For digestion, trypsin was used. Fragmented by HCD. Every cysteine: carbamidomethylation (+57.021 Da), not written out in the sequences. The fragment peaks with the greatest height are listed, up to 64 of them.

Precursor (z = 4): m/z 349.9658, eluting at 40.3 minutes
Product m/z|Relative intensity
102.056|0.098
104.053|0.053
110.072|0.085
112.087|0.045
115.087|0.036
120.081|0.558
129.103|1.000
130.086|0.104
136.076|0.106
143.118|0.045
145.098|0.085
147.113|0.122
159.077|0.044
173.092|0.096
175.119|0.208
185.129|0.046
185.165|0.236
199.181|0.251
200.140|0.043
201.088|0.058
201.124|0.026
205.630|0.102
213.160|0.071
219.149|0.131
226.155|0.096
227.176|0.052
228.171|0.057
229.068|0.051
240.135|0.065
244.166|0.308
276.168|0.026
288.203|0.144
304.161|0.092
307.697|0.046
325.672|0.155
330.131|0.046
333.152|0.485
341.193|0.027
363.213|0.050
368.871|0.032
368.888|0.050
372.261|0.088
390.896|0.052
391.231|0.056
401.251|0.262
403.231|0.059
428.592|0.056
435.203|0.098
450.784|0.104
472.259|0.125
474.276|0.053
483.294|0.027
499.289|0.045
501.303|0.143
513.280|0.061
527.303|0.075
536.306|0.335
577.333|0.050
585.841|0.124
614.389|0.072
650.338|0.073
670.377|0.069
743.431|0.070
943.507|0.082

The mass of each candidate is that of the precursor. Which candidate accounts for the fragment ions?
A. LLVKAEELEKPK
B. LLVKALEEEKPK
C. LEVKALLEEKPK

A = LLVKAEELEKPK. Count the b and y ions that match: 14 for A, 11 for B and 6 for C.

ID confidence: high, 99%
Labelled peaks: imm. E (102.056), y1-18 (129.103), y1-17 (130.086), y1 (147.113), a2 (199.181), y2-18 (226.155), b2 (227.176), y2 (244.166), y5^2 (307.697), int(AEE) (330.131), y6-18^2 (363.213), y3 (372.261), y10^3 (390.896), y10^3 isotope (391.231), y11^3 (428.592), y8^2 (472.259), y4-18 (483.294), y4 (501.303), y9-18^2 (527.303), y9^2 (536.306), y10-17^2 (577.333), y10^2 (585.841), y5 (614.389), y6 (743.431), y8 (943.507)